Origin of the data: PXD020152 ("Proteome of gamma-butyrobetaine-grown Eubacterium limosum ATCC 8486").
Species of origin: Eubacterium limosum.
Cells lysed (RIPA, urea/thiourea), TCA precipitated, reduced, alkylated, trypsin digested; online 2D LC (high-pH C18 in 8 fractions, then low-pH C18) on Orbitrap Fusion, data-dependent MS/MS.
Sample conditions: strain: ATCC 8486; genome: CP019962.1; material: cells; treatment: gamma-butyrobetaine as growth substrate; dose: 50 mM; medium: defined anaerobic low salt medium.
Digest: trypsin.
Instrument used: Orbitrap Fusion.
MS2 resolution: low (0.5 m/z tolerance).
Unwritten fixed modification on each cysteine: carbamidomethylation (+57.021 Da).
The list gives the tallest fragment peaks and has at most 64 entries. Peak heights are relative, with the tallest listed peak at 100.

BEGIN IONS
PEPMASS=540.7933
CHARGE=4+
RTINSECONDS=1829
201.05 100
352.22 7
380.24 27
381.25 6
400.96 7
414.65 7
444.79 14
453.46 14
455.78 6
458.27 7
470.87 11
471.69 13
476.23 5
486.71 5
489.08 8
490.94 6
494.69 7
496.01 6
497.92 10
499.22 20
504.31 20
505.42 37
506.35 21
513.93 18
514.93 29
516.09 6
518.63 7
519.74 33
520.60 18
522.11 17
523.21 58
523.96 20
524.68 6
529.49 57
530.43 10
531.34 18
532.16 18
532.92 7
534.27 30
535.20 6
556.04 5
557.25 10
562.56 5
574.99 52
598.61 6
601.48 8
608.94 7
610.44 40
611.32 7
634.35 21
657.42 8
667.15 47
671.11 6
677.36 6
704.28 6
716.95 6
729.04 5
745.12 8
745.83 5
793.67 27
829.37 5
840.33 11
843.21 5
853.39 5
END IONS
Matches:
1. METNVPGVLAAGDVRDKFLK - confident
Molecular formula: C95H158N26O29S
Neutral mass: 2159.144 Da
Order not shown by the fragments: M1-N4, G7-V8, A11-D13, V14-K20
Peak labels: y7^2 at 453.46, y10^2 at 574.99, y11^2 at 610.44, y12^2 at 667.15, y14^2 at 745.12, y15^2 at 793.67, y15^3 at 529.49, y16^2 at 843.21, b4 at 476.23, y11-18^2 at 601.48, b5-18 at 557.25, b10-18^2 at 497.92, y18^3 or b18^3 at 634.35